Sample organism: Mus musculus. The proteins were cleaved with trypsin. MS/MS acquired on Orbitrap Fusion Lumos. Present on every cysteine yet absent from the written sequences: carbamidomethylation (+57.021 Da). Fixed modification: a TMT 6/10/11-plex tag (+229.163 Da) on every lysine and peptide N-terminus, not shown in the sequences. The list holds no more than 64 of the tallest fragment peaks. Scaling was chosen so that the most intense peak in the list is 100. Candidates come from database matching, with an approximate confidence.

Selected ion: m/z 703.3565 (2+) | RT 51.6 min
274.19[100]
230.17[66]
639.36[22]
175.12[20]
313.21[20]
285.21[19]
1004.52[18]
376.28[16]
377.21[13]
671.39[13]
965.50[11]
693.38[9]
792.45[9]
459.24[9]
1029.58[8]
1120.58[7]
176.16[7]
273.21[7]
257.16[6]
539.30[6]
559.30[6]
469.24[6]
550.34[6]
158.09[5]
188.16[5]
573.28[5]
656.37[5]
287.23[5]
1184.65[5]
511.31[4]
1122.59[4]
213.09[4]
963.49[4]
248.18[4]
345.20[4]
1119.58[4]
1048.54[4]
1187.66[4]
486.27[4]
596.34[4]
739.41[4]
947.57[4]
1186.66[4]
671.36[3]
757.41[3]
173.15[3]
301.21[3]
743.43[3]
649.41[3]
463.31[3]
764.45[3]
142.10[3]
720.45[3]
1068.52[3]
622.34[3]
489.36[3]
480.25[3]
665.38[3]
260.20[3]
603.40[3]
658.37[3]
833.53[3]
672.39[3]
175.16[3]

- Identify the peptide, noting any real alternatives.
  M[Oxidation]PEM[Oxidation]AVPDVR
Match probability: 99%

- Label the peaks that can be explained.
  175.12 -> y1, 274.19 -> y2, 486.27 -> y4, 656.37 -> y6, 377.21 -> b1, 158.09 -> y1-17, 257.16 -> y2-17, 469.24 -> y4-17, 739.41 -> y7-64, 965.50 -> y9-64, 539.30 -> b3-64, 1068.52 -> b8-64, 671.36 -> p-64^2+, 230.17 -> tag ion

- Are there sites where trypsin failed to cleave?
  No missed cleavages.

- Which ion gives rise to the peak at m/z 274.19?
  The peak at m/z 274.19 comes from y2, that is, the last 2 residues (VR), charge 1+.